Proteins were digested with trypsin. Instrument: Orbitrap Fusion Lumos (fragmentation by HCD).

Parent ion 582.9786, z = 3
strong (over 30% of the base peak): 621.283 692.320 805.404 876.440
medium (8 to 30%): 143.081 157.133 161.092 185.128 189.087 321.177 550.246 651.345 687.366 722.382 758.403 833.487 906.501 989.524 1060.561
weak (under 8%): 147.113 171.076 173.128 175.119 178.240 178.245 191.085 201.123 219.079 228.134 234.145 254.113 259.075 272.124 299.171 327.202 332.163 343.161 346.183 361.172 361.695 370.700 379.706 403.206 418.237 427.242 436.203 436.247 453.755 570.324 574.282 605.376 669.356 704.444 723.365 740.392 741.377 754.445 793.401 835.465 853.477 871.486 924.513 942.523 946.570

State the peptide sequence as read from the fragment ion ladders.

Precursor m/z 582.9786, charge 3+, neutral mass 1745.914 Da.

y ladder (C-terminus first), start = water + proton (19.018):
y1 147.113: +128.095 = K
y2 234.145: +87.032 = S
y3 321.177: +87.032 = S
y4 436.203: +115.026 = D
y5 550.246: +114.043 = N
y6 621.283: +71.037 = A
y7 692.320: +71.037 = A
y8 805.404: +113.084 = L/I
y9 876.440: +71.036 = A
y10 989.524: +113.084 = L/I
y11 1060.561: +71.037 = A
How far from the last y ion to MH+? 686.36 = unidentified residues

Reading from the N-terminal end, the b series starts at a proton (1.007):
b2 189.087: +188.080 = possibly G + M, or S + T (order not shown)
b4 361.172: +172.085 = possibly A + T (order not shown)
b6 574.282: +213.110 = possibly G + R, or N + V (order not shown)
b7 687.366: +113.084 = L/I
b8 758.403: +71.037 = A
b9 871.486: +113.083 = L/I
b10 942.523: +71.037 = A

Together the steps give {188.080}{172.085}{213.110}LALALAANDSSK, with each open stretch written as its mass. Read L as L or I.

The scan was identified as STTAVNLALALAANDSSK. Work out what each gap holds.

188.080 = ST (calculated 188.080)
172.085 = TA (calculated 172.085)
213.110 = VN (calculated 213.111)
Its calculated mass is 1745.916 Da, and the precursor gives 1745.914.

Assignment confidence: firm, 99%
Annotated peaks:
147.113  y1 +K
234.145  y2 +S
321.177  y3 +S
161.092  y3^2
436.203  y4 +D
550.246  y5 +N
621.283  y6 +A
692.320  y7 +A
805.404  y8 +L
403.206  y8^2
876.440  y9 +A
989.524  y10 +L
1060.561  y11 +A
189.087  b2 +ST
361.172  b4 +TA
574.282  b6 +VN
687.366  b7 +L
758.403  b8 +A
871.486  b9 +L
942.523  b10 +A
171.076  b2-H2O
272.124  b3-H2O
343.161  b4-H2O
669.356  b7-H2O
740.392  b8-H2O
741.377  b8-NH3
853.477  b9-H2O
924.513  b10-H2O
143.081  int AA
157.133  int LA-CO
185.128  int LA
228.134  int NL
299.171  int NLA
327.202  int VNL